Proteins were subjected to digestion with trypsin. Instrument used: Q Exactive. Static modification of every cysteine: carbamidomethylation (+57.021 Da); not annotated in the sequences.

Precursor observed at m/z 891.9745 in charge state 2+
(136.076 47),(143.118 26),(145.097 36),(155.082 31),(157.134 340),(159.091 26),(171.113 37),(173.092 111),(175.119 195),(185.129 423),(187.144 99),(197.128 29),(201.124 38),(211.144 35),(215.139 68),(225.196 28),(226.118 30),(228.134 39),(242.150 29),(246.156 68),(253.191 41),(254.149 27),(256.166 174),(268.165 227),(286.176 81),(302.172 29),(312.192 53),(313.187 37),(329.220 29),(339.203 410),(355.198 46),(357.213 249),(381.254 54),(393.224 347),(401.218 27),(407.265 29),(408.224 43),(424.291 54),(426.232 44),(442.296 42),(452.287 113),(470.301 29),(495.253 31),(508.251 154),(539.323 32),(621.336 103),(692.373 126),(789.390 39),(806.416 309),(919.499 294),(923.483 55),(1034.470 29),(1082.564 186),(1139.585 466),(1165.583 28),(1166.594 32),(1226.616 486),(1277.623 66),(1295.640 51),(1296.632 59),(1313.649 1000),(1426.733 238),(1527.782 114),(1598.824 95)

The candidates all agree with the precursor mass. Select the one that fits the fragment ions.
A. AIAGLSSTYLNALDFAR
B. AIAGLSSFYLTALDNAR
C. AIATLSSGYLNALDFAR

AIATLSSGYLNALDFAR, listed as C. Totals of matched b and y ions: 14 for A, 7 for B and 19 for C.

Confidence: 99%
Fragment annotation: Imm-Y at 136.076 | int(AT-28) at 145.097 | int(AT-18) at 155.082 | a(2) at 157.134 | int(AT) at 173.092 | y(1) at 175.119 | b(2) at 185.129 | int(TL-28) at 187.144 | int(TL-18) at 197.128 | int(LS) at 201.124 | int(TL) at 215.139 | int(LN) at 228.134 | y(2) at 246.156 | b(3) at 256.166 | int(IAT-18) at 268.165 | int(IAT) at 286.176 | int(TLS) at 302.172 | a(4) at 329.220 | b(4)-18 at 339.203 | b(4) at 357.213 | y(3) at 393.224 | b(5)-18 at 452.287 | b(5) at 470.301 | y(4) at 508.251 | b(6)-18 at 539.323 | y(5) at 621.336 | y(6) at 692.373 | y(7)-17 at 789.390 | y(7) at 806.416 | y(8) at 919.499 | y(9) at 1082.564 | y(10) at 1139.585 | y(11) at 1226.616 | y(12)-18 at 1295.640 | y(12)-17 at 1296.632 | y(12) at 1313.649 | y(13) at 1426.733 | y(14) at 1527.782 | y(15) at 1598.824